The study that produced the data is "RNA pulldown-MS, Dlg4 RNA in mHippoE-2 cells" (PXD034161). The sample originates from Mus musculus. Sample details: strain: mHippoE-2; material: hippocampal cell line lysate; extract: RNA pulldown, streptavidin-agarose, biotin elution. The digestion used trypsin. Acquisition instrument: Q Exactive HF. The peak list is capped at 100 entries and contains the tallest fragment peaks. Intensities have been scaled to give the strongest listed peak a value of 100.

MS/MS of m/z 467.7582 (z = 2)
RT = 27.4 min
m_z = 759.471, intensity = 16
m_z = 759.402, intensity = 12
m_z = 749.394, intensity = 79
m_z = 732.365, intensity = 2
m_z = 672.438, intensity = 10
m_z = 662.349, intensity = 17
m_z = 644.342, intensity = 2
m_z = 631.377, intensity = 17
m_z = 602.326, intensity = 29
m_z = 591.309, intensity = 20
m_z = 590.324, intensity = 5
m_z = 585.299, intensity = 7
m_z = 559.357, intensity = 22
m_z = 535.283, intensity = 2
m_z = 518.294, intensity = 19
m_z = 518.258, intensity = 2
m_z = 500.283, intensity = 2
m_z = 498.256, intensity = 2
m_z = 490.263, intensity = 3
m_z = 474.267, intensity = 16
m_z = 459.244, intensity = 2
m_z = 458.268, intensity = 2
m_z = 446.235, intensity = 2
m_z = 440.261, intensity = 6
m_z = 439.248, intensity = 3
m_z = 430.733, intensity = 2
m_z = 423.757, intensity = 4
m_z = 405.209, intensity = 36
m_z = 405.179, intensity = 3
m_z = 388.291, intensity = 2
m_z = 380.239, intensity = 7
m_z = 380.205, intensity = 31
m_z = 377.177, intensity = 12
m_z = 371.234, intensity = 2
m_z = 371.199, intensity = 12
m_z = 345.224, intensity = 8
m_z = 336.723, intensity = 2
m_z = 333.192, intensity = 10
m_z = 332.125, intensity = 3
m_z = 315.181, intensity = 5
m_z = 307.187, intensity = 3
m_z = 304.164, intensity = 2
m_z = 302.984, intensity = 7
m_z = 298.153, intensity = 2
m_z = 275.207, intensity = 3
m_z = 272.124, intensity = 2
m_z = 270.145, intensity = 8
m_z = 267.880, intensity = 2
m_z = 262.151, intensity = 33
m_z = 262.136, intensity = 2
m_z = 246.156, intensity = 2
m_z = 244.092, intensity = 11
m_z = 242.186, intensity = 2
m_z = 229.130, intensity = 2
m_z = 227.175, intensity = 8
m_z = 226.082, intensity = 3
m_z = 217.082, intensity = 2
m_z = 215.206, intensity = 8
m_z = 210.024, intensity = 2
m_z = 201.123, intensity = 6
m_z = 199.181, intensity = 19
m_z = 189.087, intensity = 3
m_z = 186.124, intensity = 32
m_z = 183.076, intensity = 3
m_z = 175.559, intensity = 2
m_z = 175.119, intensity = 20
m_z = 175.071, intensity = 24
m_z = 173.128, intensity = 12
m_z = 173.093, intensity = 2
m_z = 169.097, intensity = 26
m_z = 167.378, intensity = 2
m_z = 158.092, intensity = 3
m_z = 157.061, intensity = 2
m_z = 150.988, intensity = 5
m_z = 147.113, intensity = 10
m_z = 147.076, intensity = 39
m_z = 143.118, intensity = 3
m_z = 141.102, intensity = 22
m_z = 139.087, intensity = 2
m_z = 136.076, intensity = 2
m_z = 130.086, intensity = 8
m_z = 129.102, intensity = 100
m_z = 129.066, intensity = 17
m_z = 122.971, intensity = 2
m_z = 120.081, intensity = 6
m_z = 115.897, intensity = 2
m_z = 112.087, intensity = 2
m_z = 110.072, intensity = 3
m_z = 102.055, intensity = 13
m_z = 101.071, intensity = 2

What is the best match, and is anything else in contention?
GKFQEVAR
Probability correct: 99%

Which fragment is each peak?
m/z 101.071: immonium Q
m/z 102.055: immonium E
m/z 112.087: immonium R-NH3
m/z 120.081: immonium F
m/z 158.092: y1-NH3
m/z 169.097: b2-NH3
m/z 175.119: y1
m/z 186.124: b2
m/z 229.130: y2-NH3
m/z 246.156: y2
m/z 315.181: b3-H2O
m/z 333.192: b3
m/z 345.224: y3
m/z 405.179: int(FQE)
m/z 430.733: y7-NH3++
m/z 439.248: y7++
m/z 459.244: precursor-NH3++
m/z 474.267: y4
m/z 585.299: y5-NH3
m/z 602.326: y5
m/z 732.365: y6-NH3
m/z 749.394: y6

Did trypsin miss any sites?
1, on the C-terminal side of K2.